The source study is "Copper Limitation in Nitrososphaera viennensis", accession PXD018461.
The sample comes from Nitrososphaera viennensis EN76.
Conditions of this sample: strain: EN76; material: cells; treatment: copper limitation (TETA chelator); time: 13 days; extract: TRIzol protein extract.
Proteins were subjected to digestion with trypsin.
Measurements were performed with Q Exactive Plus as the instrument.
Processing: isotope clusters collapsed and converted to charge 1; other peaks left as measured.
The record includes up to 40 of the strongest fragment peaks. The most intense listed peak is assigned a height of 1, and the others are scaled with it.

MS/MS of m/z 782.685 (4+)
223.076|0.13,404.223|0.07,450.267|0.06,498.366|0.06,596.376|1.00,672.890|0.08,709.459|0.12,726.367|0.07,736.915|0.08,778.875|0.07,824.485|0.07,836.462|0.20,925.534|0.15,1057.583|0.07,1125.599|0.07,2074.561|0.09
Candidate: KVAEIHEVPAGIVEAQVTSIMTDLPPAAIK 60%
Neutral mass: 3126.711 Da
Annotated peaks:
404.223 → b7²⁺
450.267 → internal PPAAI
596.376 → y6
709.459 → y7
736.915 → b14²⁺
824.485 → y8
836.462 → b16²⁺
925.534 → y9